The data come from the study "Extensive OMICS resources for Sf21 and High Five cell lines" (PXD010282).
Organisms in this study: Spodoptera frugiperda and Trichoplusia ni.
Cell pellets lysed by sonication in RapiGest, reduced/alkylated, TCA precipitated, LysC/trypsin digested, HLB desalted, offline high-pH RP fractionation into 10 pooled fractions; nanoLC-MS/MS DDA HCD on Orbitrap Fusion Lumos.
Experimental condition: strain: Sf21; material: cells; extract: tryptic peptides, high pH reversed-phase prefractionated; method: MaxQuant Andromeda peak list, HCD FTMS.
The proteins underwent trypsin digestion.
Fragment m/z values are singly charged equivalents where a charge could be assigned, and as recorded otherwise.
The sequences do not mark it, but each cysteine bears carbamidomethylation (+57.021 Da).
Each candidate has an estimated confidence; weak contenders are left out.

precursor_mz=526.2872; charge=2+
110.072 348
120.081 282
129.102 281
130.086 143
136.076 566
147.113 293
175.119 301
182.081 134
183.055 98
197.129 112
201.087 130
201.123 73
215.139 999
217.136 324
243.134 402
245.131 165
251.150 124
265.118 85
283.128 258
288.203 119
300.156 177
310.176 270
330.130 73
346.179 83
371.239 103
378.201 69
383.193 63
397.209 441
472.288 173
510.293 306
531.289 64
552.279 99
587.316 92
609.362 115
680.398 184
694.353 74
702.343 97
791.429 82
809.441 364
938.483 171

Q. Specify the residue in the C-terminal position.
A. K, that is, lysine.

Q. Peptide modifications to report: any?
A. No modification to report.

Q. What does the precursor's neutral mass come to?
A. It is 1050.560 Da, since (m/z − 1.00728) × 2 gives that value.

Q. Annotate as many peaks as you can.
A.
y1	147.113
y2	310.176
y3	397.209
y4	510.293
y5	609.362
y6	680.398
y7	809.441
y8	938.483
b2	243.134
y1-H2O	129.102
y1-NH3	130.086
y7-H2O	791.429
a2	215.139
int(EA)	201.087
int(LS)	201.123
int(EAV)	300.156
int(EEA)	330.130
imm. Y	136.076

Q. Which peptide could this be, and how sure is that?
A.
1) LEEAVLSYK [99%]

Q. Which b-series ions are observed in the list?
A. b2.

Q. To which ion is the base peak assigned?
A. m/z 215.139: a2, the first 2 residues (LE), charge 1+, minus CO.

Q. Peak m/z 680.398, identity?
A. What appears at m/z 680.398 is y6, namely the last 6 residues (AVLSYK), charge 1+.